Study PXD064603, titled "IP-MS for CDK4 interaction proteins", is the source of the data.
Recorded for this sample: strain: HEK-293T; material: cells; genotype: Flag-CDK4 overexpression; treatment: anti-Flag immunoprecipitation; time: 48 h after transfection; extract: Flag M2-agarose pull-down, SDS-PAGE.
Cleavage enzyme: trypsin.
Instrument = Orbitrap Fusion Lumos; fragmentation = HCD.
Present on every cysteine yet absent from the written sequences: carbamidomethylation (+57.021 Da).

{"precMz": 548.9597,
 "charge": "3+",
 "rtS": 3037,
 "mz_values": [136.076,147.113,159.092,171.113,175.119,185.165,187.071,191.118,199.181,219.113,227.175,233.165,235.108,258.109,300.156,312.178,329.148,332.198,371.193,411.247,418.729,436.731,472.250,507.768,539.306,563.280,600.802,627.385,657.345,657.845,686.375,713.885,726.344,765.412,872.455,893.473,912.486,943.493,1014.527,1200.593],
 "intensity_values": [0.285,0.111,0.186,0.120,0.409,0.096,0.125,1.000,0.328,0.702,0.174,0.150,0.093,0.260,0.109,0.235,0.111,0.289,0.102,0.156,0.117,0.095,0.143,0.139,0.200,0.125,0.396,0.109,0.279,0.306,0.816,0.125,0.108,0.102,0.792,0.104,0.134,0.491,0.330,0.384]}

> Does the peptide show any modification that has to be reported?
Nope.

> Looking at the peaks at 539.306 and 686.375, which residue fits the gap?
They sit 147.069 apart, and that matches phenylalanine (F) (residue mass 147.068).

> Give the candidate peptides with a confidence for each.
AFLLGEAAWFQVHR
Confidence in the match: 99%
Could also be: -

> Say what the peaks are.
191.118 (a2); 686.375 (y5); 872.455 (y6); 219.113 (b2); 943.493 (y7); 175.119 (y1); 600.802 (y10++); 1200.593 (y10); 1014.527 (y8); 199.181 (LL-CO internal); 657.845 (y11++ M+1); 332.198 (b3); 657.345 (y11++); 258.109 (GEA internal); 312.178 (y2); 539.306 (y4); 159.092 (immonium W); 227.175 (LL internal); 411.247 (y3); 472.250 (y7++); 507.768 (y8++); 187.071 (GE internal); 563.280 (y9-H2O++); 713.885 (y12++); 171.113 (LG internal); 329.148 (GEAA internal); 300.156 (LGE internal); 371.193 (LGEA internal); 436.731 (y6++)

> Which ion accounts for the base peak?
m/z 191.118: a2, the first 2 residues (AF), charge 1+, minus CO.

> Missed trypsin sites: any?
Count: 0.

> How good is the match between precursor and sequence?
The expected m/z is 548.9597, making the error 0.0 ppm.